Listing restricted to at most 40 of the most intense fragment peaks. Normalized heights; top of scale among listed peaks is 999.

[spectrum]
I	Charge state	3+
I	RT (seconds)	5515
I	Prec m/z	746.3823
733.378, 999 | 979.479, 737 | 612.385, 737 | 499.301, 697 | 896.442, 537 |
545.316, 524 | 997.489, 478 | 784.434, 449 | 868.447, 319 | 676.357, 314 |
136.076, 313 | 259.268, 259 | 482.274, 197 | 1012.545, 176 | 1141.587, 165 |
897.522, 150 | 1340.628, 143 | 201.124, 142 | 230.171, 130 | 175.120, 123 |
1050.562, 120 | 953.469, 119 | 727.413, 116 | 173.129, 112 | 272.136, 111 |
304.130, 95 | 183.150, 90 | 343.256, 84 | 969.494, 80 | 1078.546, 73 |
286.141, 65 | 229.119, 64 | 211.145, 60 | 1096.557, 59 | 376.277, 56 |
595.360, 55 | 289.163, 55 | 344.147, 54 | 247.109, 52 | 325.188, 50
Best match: [TMT6plex]-LSDMGYTVEDLGDIPINR
Match probability: 0.99
Mods: a TMT 6/10/11-plex tag on the N-terminus; Elemental formula: C94[13C]4H158N23[15N]O33S; Theoretical neutral mass: 2236.1248 Da; Backbone bonds with an ion: 15 of 17; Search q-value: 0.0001; Observed mass: 2236.125 Da; Residues the ladder does not order: S2-D3, P15-I16
Assigned peaks: 175.12 y1, 289.16 y2, 499.30 y4, 612.39 y5, 727.41 y6, 784.43 y7, 897.52 y8, 1012.55 y9, 1141.59 y10, 343.26 b1, 545.32 b3, 676.36 b4, 733.38 b5, 896.44 b6, 997.49 b7, 1096.56 b8, 1340.63 b10, 272.14 y2-17, 482.27 y4-17, 595.36 y5-17, 979.48 b7-18, 1078.55 b8-18, 868.45 a6, 969.49 a7, 173.13 internal-TV-28, 183.15 internal-IP-28, 201.12 internal-TV, 211.15 internal-IP, 229.12 internal-VE, 286.14 internal-DLG, 325.19 internal-PIN, 344.15 internal-VED, 136.08 imm Y, 230.17 tag ion

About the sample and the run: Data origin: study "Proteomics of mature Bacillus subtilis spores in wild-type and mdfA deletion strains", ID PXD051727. Sample species: Bacillus subtilis PY79. Experimental condition: strain: PY79; material: mature spores; extract: high pH reversed-phase peptide fraction; fraction: 3. Proteolysis: trypsin. Tandem mass spectra were obtained on Orbitrap Fusion.